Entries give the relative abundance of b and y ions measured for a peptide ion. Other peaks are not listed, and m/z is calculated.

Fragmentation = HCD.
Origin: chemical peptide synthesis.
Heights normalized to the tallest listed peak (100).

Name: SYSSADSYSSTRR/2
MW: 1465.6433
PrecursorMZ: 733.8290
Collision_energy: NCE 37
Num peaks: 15
175.12 31 y1
251.10 38 b2
338.13 11 b3
385.20 5 y6²⁺
428.72 100 y7²⁺
519.30 3 y4
565.27 6 y10²⁺
606.33 7 y5
608.78 14 y11²⁺
690.31 6 y12²⁺
856.43 6 y7
971.45 5 y8
1042.49 6 y9
1216.56 5 y11
1292.54 7 b12

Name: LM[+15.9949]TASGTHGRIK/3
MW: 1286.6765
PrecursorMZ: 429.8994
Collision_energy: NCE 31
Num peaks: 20
147.11 8 y1
260.20 3 y2
261.13 16 b2
305.69 23 y5²⁺
356.22 5 y6²⁺
362.17 3 b3
384.73 10 y7²⁺
416.30 2 y3
428.24 52 y8²⁺
463.76 41 y9²⁺
473.32 38 y4
514.29 100 y10²⁺
571.29 1 b11²⁺
587.80 41 y11²⁺
610.38 26 y5
711.43 7 y6
768.45 16 y7
855.48 31 y8
926.52 11 y9
1027.56 2 y10

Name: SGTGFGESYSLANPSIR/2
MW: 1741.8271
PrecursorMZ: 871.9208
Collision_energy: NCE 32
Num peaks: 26
145.06 4 b2
175.12 23 y1
246.11 7 b3
288.20 5 y2
303.13 14 b4
375.24 5 y3
450.20 11 b5
472.29 100 y4
507.22 3 b6
586.33 47 y5
636.26 5 b7
657.37 54 y6
723.29 3 b8
770.45 29 y7
857.48 71 y8
886.36 1 b9
973.39 1 b10
1020.55 41 y9
1107.58 70 y10
1157.51 1 b12
1236.62 18 y11
1271.55 1 b13
1293.64 66 y12
1440.71 10 y13
1497.73 6 y14
1598.78 1 y15

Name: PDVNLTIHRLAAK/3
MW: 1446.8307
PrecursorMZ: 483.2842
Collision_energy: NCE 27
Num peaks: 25
147.11 12 y1
213.09 35 b2
218.15 5 y2
289.19 2 y3
312.16 8 b3
348.22 7 y6²⁺
402.27 1 y4
404.76 2 y7²⁺
426.20 5 b4
445.74 2 b8²⁺
455.29 8 y8²⁺
511.83 9 y9²⁺
523.79 3 b9²⁺
539.28 4 b5
558.37 6 y5
568.85 35 y10²⁺
580.33 4 b10²⁺
615.85 9 b11²⁺
618.38 66 y11²⁺
640.33 4 b6
651.37 13 b12²⁺
675.90 100 y12²⁺
695.43 17 y6
808.52 7 y7
909.56 9 y8

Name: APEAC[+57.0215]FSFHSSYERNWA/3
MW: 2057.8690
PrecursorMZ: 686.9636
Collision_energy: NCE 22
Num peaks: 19
169.10 35 b2
298.14 17 b3
369.18 10 b4
524.22 8 b9²⁺
567.74 7 b10²⁺
575.26 18 y9²⁺
611.25 7 b11²⁺
648.79 11 y10²⁺
675.32 8 y5
692.31 8 y11²⁺
765.84 31 y12²⁺
838.38 9 y6
845.86 48 y13²⁺
881.38 68 y14²⁺
892.38 6 b15²⁺
925.42 10 y7
945.90 100 y15²⁺
994.42 20 y16²⁺
1012.45 34 y8

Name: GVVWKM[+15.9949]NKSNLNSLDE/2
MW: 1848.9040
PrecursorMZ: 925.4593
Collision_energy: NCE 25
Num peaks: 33
148.06 3 y1
157.10 10 b2
256.17 33 b3
263.09 14 y2
376.17 6 y3
442.24 19 b4
463.20 7 y4
570.34 6 b5
577.25 13 y5
637.34 6 b11²⁺
690.33 6 y6
694.36 24 b12²⁺
704.84 8 y12²⁺
717.38 9 b6
737.88 22 b13²⁺
794.42 32 b14²⁺
797.88 45 y13²⁺
804.37 4 y7
831.42 7 b7
847.41 31 y14²⁺
851.93 100 b15²⁺
891.41 9 y8
896.95 3 y15²⁺
959.51 12 b8
1019.50 7 y9
1046.55 5 b9
1133.54 13 y10
1160.59 9 b10
1273.67 15 b11
1280.58 17 y11
1387.72 4 b12
1408.67 10 y12
1594.75 4 y13

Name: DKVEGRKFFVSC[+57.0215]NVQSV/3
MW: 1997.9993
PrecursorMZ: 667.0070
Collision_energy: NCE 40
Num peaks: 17
118.09 70 y1
205.12 100 y2
244.13 43 b2
333.18 3 y3
343.20 30 b3
472.24 7 b4
480.77 3 b8²⁺
554.30 13 b9²⁺
603.84 17 b10²⁺
647.35 14 b11²⁺
685.36 10 b6
727.37 11 b12²⁺
784.39 25 b13²⁺
813.46 8 b7
960.53 6 b8
1107.59 8 b9
1206.66 7 b10

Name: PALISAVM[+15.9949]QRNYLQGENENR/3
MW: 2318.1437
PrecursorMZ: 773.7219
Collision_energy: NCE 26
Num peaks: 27
169.10 32 b2
175.12 1 y1
282.18 44 b3
289.16 1 y2
395.27 15 b4
423.69 1 y7²⁺
482.30 5 b5
532.25 2 y4
553.33 2 b6
599.32 1 b11²⁺
652.40 2 b7
680.86 8 b12²⁺
696.83 3 y11²⁺
718.31 8 y6
737.40 5 b13²⁺
760.86 5 y12²⁺
799.44 1 b8
801.43 4 b14²⁺
834.38 11 y13²⁺
846.37 10 y7
883.92 19 y14²⁺
919.43 25 y15²⁺
959.45 3 y8
962.95 100 y16²⁺
1019.49 43 y17²⁺
1076.03 44 y18²⁺
1111.55 14 y19²⁺

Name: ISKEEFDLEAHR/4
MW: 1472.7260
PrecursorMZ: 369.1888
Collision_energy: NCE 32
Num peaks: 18
156.59 12 y2²⁺
175.12 70 y1
192.11 11 y3²⁺
201.12 20 b2
256.63 2 y4²⁺
312.18 32 y2
313.17 10 y5²⁺
370.69 3 y6²⁺
383.21 100 y3
444.22 4 y7²⁺
458.26 2 b4
512.26 95 y4
625.34 34 y5
637.31 2 y10²⁺
740.37 24 y6
849.40 4 b7
887.44 13 y7
1016.48 2 y8

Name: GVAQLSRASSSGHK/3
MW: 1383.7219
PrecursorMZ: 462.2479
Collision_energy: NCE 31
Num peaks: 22
147.11 5 y1
157.10 17 b2
228.13 3 b3
284.17 3 y2
341.19 1 y3
356.19 1 b4
415.22 1 y8²⁺
428.23 2 y4
458.73 12 y9²⁺
469.28 1 b5
515.28 31 y10²⁺
522.78 1 b11²⁺
551.29 3 b12²⁺
556.31 1 b6
579.30 24 y11²⁺
602.29 2 y6
614.82 100 y12²⁺
664.36 1 y13²⁺
673.33 1 y7
783.45 1 b8
916.46 1 y9
1101.56 1 b12

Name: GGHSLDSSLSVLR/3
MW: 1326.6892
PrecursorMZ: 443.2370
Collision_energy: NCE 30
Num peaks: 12
175.12 18 y1
252.11 4 b3
288.20 20 y2
339.14 6 b4
387.27 17 y3
452.23 6 b5
474.30 100 y4
567.25 11 b6
587.39 18 y5
654.28 5 b7
674.42 7 y6
741.32 15 b8

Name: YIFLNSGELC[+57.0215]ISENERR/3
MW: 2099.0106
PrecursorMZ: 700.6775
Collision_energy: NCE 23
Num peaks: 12
277.15 20 b2
424.22 8 b3
532.25 1 y8²⁺
537.31 2 b4
588.79 1 y9²⁺
653.31 1 y10²⁺
681.83 5 y11²⁺
725.34 8 y12²⁺
782.36 32 y13²⁺
838.90 25 y14²⁺
912.44 100 y15²⁺
968.98 2 y16²⁺